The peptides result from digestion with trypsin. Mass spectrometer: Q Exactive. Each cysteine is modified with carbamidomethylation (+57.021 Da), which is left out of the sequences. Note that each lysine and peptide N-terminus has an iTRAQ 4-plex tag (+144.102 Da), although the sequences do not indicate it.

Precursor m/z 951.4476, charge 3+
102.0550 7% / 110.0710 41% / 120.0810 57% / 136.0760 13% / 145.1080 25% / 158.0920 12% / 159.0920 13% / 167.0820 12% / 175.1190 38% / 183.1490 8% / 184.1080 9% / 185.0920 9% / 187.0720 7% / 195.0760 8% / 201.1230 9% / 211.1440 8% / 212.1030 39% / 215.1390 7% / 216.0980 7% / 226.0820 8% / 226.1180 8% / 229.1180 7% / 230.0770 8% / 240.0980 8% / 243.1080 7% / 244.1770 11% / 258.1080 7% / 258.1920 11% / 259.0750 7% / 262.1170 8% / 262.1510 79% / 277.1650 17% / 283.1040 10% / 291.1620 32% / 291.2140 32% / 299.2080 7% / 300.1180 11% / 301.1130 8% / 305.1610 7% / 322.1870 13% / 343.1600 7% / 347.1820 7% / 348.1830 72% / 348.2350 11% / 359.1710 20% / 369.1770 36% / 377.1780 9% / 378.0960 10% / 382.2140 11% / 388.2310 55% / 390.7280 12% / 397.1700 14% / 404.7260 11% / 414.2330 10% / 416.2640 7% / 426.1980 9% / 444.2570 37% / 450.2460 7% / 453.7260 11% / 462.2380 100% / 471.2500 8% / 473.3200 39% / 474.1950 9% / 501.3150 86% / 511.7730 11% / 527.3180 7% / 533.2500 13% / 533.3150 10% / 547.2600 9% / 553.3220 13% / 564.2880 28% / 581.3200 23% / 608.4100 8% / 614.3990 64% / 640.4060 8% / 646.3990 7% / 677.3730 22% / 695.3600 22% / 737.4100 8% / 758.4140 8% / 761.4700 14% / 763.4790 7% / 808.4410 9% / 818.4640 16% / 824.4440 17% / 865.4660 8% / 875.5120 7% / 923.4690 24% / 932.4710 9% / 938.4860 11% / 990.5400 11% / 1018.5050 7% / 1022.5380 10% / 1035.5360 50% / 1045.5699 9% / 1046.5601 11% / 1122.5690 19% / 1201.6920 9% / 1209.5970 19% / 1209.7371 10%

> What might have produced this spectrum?
VSGILFNDEM[+15.9949]DDFSSPNFINQFR (99%)

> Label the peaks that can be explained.
102.0550: imm E | 120.0810: imm F | 145.1080: intact tag | 158.0920: y1-NH3 | 175.1190: y1 | 244.1770: b1 | 305.1610: y2-NH3 | 322.1870: y2 | 359.1710: int PNF | 378.0960: int M[+15.9949]DD | 388.2310: b3 | 450.2460: y3 | 473.3200: a4 | 501.3150: b4 | 547.2600: y4-NH3 | 564.2880: y4 | 614.3990: b5 | 677.3730: y5 | 761.4700: b6 | 824.4440: y6 | 875.5120: b7 | 938.4860: y7 | 990.5400: b8 | 1018.5050: y8-NH3 | 1035.5360: y8 | 1122.5690: y9 | 1209.5970: y10

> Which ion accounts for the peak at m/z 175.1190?
The peak at m/z 175.1190 belongs to y1, i.e. the last residue (R), charge 1+.

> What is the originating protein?
Glutathione hydrolase 1 proenzyme (Ggt1, Q60928), residues 411 to 433.

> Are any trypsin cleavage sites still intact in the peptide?
The peptide contains none.